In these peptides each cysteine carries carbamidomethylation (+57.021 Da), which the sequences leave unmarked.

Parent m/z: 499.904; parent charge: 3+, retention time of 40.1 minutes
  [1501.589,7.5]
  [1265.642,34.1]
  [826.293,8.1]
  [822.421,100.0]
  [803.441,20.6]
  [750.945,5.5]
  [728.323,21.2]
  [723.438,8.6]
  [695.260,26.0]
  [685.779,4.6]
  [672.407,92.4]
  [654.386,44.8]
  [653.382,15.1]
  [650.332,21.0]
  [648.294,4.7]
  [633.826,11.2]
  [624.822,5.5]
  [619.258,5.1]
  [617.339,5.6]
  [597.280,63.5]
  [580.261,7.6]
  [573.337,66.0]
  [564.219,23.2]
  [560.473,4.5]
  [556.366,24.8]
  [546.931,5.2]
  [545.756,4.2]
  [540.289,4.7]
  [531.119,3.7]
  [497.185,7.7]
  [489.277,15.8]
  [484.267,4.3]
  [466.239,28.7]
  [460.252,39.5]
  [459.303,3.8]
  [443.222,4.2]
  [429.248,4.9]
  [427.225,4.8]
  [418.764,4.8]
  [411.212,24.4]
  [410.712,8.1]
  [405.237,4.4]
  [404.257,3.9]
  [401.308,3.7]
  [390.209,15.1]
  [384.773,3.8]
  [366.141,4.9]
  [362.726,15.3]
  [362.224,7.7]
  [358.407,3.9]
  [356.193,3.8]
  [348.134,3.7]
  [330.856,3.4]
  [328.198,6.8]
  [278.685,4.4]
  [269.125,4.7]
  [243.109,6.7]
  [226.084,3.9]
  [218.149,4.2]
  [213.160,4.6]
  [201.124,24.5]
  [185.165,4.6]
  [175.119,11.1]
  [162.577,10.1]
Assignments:
| m/z | ion |
|---|---|
| 218.149 | y2 +AK |
| 460.252 | y4 +NQ |
| 573.337 | y5 +I |
| 672.407 | y6 +V |
| 803.441 | y7 +M |
| 564.219 | b5 |
| 695.260 | b6 +M |
| 348.134 | b6^2 |
| 826.293 | b7 +M |
| 201.124 | y2-17 |
| 443.222 | y4-17 |
| 328.198 | y6-17^2 |
| 466.239 | b5-98 |
| 597.280 | b6-98 |
| 728.323 | b7-98 |
| 185.165 | VI-28 internal |
| 213.160 | VI internal |
| 243.109 | NQ internal |
| 269.125 | PGN internal |
| 356.193 | INQ internal |
Candidate: KS[+79.9663]PGNMMVINQAK - very high
PTMs: phosphorylation on S2; Elemental formula: C59H105N18O21PS2; Cleavages seen: 6 of 12; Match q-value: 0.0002; Source protein: SAFB-like transcription modulator isoform X1 (sltm, A0A6P6PPU9); Residues: 493-505; Order not fixed by the main ion series: K1-N5, N10-Q11, A12-K13

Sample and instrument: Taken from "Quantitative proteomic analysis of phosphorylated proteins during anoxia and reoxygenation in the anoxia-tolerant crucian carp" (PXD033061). organism=Carassius carassius. For digestion, trypsin was used. MS used: Q Exactive.